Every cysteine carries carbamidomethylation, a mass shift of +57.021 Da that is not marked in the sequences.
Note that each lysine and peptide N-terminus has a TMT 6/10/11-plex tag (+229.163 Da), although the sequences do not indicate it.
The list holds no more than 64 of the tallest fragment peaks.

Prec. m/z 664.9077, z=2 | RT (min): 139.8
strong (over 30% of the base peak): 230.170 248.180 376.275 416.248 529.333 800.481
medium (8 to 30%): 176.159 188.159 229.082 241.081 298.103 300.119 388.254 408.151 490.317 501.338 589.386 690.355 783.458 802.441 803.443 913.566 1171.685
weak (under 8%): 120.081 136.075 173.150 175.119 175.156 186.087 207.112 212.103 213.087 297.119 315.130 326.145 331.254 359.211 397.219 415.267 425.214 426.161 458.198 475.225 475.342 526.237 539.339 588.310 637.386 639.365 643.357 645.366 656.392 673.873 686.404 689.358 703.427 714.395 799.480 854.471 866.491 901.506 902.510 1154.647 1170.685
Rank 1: WIPNNVK [80%]; WLPNNVK [15%]
The sequence fits with Ile and with Leu.
Measured neutral mass: 1327.801 Da
Annotation under the best match: internal PN 212.10; cleaved tag 230.17; internal PNN 326.15; y1 376.28; a1 388.25; b1 416.25; internal PNNV 425.21; y2 475.34; a2 501.34; b2 529.33; y3 589.39; p-NH3++ 656.39; y4-NH3 686.40; y4 703.43; y5-NH3 783.46; y5 800.48; b5 854.47; y6 913.57

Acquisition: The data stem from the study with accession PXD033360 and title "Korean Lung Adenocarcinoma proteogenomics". The sample was taken from Homo sapiens. Experimental condition: material: lung tissue; clinical group: never-smoker lung adenocarcinoma without EGFR or ALK alteration; extract: tryptic peptides, high-pH reversed-phase fraction, global proteome; fraction: 24. Digestion was done with trypsin. MS/MS on Q Exactive, fragmentation by HCD.